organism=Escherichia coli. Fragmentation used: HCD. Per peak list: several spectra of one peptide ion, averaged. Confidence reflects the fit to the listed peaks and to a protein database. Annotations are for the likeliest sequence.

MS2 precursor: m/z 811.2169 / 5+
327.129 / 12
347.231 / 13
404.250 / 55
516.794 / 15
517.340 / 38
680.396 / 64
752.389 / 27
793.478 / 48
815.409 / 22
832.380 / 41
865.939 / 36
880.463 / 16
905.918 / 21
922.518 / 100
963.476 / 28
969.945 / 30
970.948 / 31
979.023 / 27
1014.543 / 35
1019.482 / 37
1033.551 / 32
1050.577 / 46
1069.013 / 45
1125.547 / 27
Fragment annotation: 347.23 = y3; 404.25 = y4; 517.34 = y5; 680.40 = y6; 793.48 = y7; 922.52 = y8; 1050.58 = y9; 832.38 = b13++; 905.92 = b14++; 969.95 = b15++; 1019.48 = b16++; 1069.01 = b17++; 1125.55 = b18++; 1033.55 = y9-NH3; 516.79 = y9-H2O++; 327.13 = YY internal
Possible sequences:
- YGENPNRLQHYYQFQVVIKPSPDN(+0.98)IQELYLGSLK 0.90
Modified residues: deamidation on N24 | Chemical formula: C186H279N47O55 | Calculated monoisotopic mass: 4051.0480 Da | Order not shown by the fragments: Y1-Q13, K19-I25, S32-K34